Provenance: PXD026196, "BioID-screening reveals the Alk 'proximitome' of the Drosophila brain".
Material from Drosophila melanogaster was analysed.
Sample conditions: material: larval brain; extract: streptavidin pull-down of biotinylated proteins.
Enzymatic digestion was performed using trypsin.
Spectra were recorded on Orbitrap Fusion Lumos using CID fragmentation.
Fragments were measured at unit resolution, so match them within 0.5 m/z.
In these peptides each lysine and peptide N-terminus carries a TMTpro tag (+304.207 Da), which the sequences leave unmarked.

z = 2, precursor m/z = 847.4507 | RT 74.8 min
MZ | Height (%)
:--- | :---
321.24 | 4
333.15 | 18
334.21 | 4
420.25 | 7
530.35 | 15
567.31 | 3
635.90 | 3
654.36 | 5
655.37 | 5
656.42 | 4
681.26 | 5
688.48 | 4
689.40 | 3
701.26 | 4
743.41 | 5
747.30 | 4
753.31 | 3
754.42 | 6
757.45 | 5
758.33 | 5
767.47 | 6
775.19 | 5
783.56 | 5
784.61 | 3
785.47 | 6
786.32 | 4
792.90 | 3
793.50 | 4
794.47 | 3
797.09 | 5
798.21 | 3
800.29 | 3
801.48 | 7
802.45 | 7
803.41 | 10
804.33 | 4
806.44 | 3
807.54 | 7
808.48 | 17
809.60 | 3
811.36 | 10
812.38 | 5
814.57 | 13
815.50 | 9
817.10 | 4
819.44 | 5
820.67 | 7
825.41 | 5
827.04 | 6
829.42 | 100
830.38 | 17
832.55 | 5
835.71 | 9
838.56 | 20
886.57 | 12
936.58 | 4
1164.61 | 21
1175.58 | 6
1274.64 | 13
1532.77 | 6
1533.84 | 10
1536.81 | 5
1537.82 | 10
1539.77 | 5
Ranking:
  DVSSDQLDEILR 90%
Modified residues: only the fixed ones
Chemical formula: C65[13C]7H121N17[15N]2O27
Mass error: +0.8 ppm
Explained intensity: 22%
Stretches of unproven order: S3-D5, L7-D8, E9-R12
Annotated peaks: y(4) 530.35, y(7) 886.57, y(10) 1175.58, y(11) 1274.64, b(1) 420.25, b(5) 808.48, b(6) 936.58, b(8) 1164.61, parent-H2O++ 838.56, b(5) M+1 809.60